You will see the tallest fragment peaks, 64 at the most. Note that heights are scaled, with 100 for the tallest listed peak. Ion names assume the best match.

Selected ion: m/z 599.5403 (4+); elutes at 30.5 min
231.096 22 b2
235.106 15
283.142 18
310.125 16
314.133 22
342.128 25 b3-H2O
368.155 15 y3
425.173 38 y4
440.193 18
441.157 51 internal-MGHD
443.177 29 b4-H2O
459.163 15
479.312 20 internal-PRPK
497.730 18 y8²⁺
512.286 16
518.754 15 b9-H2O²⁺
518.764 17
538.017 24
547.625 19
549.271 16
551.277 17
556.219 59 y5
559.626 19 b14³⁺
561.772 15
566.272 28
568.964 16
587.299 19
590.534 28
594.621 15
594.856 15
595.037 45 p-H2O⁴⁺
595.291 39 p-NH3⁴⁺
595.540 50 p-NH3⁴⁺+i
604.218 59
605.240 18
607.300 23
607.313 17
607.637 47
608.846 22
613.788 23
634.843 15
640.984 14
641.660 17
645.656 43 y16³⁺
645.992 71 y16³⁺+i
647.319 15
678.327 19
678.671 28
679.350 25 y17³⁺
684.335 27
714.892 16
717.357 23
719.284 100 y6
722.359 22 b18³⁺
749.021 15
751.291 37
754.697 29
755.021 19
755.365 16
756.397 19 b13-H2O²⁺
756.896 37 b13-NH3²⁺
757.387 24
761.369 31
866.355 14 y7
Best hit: ETETPRPKDFLSKFYMGHDP
Chance of being right: 99%
Also possible: none
Monoisotopic mass: 2394.1314 Da | Mass error: +0.3 ppm | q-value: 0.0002 | Source protein: NADH dehydrogenase [ubiquinone] 1 alpha subcomplex subunit 6 (Ndufa6, Q9CQZ5) | Location: 112-131 | Precursor neutral mass: 2394.132 Da

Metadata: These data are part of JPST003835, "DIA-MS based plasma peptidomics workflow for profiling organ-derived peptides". organism=Mus musculus. The sample: material: kidney; extract: endogenous peptide extract. Proteolytic digestion was not part of the sample preparation. Spectra were acquired on timsTOF HT.